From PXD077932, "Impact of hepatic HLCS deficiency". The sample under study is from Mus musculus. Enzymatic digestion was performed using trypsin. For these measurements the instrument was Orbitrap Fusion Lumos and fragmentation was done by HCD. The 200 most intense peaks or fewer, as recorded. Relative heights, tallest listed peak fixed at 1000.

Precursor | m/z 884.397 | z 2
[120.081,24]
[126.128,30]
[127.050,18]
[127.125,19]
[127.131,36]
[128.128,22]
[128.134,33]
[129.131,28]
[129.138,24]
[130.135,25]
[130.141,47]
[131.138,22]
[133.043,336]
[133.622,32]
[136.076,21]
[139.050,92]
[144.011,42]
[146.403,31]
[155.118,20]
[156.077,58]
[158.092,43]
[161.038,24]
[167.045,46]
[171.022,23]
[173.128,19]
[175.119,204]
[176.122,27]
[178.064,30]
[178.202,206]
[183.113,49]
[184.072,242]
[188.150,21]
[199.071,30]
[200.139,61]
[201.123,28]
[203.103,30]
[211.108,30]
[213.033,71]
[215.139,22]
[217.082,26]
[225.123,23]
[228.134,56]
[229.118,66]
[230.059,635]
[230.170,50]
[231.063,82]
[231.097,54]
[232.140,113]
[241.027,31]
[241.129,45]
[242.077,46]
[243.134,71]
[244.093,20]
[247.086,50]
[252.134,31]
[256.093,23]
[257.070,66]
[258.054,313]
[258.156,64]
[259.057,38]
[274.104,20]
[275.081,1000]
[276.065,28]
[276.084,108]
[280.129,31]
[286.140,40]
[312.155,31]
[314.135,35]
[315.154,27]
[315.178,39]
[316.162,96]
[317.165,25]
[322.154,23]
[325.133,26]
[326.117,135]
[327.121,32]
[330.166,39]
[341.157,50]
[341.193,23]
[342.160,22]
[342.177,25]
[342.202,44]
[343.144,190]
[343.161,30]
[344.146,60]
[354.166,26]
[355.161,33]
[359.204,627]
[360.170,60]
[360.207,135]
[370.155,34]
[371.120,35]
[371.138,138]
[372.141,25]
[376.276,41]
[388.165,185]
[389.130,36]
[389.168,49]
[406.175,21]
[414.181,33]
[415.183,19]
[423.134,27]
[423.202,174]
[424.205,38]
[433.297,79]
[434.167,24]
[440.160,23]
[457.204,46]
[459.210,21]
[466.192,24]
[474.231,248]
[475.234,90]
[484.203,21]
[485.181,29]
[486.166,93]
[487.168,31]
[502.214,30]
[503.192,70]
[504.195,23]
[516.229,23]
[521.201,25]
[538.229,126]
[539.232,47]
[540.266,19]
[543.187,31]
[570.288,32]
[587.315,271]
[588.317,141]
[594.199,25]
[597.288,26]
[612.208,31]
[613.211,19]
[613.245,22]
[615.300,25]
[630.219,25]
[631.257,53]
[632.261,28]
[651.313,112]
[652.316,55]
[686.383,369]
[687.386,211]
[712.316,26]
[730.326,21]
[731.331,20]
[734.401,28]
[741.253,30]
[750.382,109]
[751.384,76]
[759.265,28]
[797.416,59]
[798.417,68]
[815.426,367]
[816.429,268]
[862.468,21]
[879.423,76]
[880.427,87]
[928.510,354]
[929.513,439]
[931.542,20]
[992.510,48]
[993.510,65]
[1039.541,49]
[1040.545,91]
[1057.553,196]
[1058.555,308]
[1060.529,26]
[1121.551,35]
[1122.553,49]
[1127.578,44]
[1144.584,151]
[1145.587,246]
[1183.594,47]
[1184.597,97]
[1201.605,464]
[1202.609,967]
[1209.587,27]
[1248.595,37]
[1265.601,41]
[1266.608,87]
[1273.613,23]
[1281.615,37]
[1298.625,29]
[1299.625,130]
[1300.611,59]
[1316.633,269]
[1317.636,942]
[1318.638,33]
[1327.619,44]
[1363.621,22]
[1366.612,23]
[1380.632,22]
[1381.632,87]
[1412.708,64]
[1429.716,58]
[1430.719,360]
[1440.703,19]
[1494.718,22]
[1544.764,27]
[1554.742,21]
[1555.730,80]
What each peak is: 175.119 [y1 +R]; 322.154 [y2 +M[Oxidation]]; 423.202 [y3 +T]; 538.229 [y4 +D]; 651.313 [y5 +I]; 750.382 [y6 +V]; 879.423 [y7 +E]; 992.510 [y8 +L]; 1121.551 [y9 +E]; 1265.601 [y11 +GS]; 1380.632 [y12 +D]; 275.081 [b2 +C[Carbamidomethyl]N]; 388.165 [b3 +L]; 503.192 [b4 +D]; 158.092 [y1-NH3]; 258.156 [y2-CH4SO]; 359.204 [y3-CH4SO]; 406.175 [y3-NH3]; 474.231 [y4-CH4SO]; 521.201 [y4-NH3]; 587.315 [y5-CH4SO]; 686.383 [y6-CH4SO]; 815.426 [y7-CH4SO]; 928.510 [y8-CH4SO]; 1057.553 [y9-CH4SO]; 1144.584 [y10-CH4SO]; 1201.605 [y11-CH4SO]; 1316.633 [y12-CH4SO]; 1429.716 [y13-CH4SO]; 257.070 [b2-H2O]; 258.054 [b2-NH3]; 370.155 [b3-H2O]; 371.138 [b3-NH3]; 485.181 [b4-H2O]; 486.166 [b4-NH3]; 543.187 [b5-NH3]; 630.219 [b6-NH3]; 759.265 [b7-NH3]; 133.043 [a1]; 247.086 [a2]; 360.170 [a3]; 256.093 [internal GSE-H2O]; 274.104 [internal GSE]; 286.140 [internal LDG]; 312.155 [internal SEL-H2O]; 330.166 [internal SEL]; 342.202 [internal LEV]; 343.161 [internal NLD]; 389.130 [internal DGSE]; 459.210 [internal SELE]; 126.128 [tag reporter]; 127.125 [tag reporter]; 127.131 [tag reporter]; 128.128 [tag reporter]; 128.134 [tag reporter]; 129.131 [tag reporter]; 129.138 [tag reporter]; 130.135 [tag reporter]; 130.141 [tag reporter]; 131.138 [tag reporter]; 176.122 [y1 M+1]; 259.057 [b2-NH3 M+1]; 276.084 [b2 M+1]; 360.207 [y3-CH4SO M+1]; 372.141 [b3-NH3 M+1]; 389.168 [b3 M+1]; 424.205 [y3 M+1]; 475.234 [y4-CH4SO M+1]; 487.168 [b4-NH3 M+1]; 504.195 [b4 M+1]; 539.232 [y4 M+1]; 588.317 [y5-CH4SO M+1]; 652.316 [y5 M+1]; 687.386 [y6-CH4SO M+1]; 751.384 [y6 M+1]; 816.429 [y7-CH4SO M+1]
First choice: C[Carbamidomethyl]NLDGSELEVIDTM[Oxidation]R
How sure: firm
PTMs: carbamidomethylation on C1 and oxidation on M14
Elemental formula: C70H118N20O29S2
Bond coverage: 12 of 14
Source protein: Prolow-density lipoprotein receptor-related protein 1 (Lrp1, Q91ZX7)
Location: 1770-1784
Protein's organism: Mus musculus
Neutral mass: 1766.779 Da